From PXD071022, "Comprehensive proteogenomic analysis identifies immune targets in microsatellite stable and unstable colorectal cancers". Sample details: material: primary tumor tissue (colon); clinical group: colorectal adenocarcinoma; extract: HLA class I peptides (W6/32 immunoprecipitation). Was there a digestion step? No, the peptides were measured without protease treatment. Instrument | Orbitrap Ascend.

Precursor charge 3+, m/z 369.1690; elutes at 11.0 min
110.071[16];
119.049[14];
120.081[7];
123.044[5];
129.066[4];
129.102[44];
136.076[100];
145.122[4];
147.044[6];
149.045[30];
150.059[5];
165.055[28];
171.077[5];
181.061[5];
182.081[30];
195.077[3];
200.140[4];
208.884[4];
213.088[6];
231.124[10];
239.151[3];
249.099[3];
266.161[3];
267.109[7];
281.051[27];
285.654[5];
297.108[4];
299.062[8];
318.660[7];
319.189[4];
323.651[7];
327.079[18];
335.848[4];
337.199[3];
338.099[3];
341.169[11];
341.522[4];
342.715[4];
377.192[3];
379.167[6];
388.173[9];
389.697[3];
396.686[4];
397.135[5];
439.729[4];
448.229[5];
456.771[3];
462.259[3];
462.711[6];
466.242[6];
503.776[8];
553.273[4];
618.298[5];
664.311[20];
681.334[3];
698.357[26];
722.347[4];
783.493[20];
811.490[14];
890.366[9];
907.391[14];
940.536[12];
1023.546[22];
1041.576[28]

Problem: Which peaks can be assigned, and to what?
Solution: 182.081: y1 +Y | 297.108: y2 +D | 200.140: b2 +AK | 337.199: b3 +H | 466.242: b4 +E | 553.273: b5 +S | 681.334: b6 +Q | 341.169: b6(2+) | 462.711: b8(2+) +QD | 319.189: b3-H2O | 448.229: b4-H2O | 664.311: b6-NH3 | 396.686: b7-NH3(2+) | 907.391: b8-NH3 | 110.071: imm. H | 136.076: imm. Y

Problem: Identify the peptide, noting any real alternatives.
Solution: AKHESQQDY [confident]

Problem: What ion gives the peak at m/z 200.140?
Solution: You are looking at b2 at m/z 200.140, which corresponds to the first 2 residues (AK), charge 1+.

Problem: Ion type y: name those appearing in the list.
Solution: y1 and y2.